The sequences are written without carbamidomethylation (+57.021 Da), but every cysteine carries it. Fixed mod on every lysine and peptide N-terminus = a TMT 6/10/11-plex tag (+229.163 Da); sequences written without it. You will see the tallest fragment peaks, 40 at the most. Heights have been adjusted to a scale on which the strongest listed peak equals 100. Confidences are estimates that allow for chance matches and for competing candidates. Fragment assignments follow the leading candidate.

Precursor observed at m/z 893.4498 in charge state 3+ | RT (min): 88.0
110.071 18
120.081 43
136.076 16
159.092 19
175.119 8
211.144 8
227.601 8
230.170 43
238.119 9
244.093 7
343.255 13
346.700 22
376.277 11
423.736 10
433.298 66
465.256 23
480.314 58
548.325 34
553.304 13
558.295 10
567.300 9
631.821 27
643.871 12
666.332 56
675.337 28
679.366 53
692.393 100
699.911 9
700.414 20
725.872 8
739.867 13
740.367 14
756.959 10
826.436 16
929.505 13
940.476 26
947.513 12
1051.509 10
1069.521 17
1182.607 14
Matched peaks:
* 376.277 = y1 +K
* 433.298 = y2 +G
* 548.325 = y3 +D
* 679.366 = y4 +M
* 826.436 = y5 +F
* 940.476 = y6 +N
* 1069.521 = y7 +E
* 1182.607 = y8 +L
* 343.255 = b1 +L
* 480.314 = b2 +H
* 692.393 = b4 +PD
* 346.700 = b4^2
* 423.736 = b6^2 +PG
* 947.513 = b7 +T
* 567.300 = b8^2 +W
* 631.821 = b9^2 +E
* 675.337 = b10^2 +S
* 929.505 = b7-H2O
* 465.256 = b7-H2O^2
* 558.295 = b8-H2O^2
* 666.332 = b10-H2O^2
* 739.867 = b11-H2O^2
* 244.093 = EN internal
* 110.071 = Imm-H
* 120.081 = Imm-F
* 159.092 = Imm-W
* 230.170 = cleaved tag
* 740.367 = b11-H2O^2 M+1
ID: LHPDPGTWESFLENFMDGK - 99%
Modified residues: only the fixed ones
Calculated monoisotopic mass: 2677.3252 Da
Error: +0.9 ppm
Bond coverage: 16 of 18
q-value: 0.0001
Observed mass: 2677.328 Da
Order taken from the database: P3-D4, P5-G6

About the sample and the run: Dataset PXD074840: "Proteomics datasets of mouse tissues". Organism: Mus musculus. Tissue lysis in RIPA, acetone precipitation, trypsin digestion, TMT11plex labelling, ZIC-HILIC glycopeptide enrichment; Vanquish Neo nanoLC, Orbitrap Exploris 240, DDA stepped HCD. The sample: strain: C57BL/6N; sex: male and female mixed in TMT set. Enzyme: trypsin. MS/MS on Orbitrap Exploris 240, fragmentation by HCD.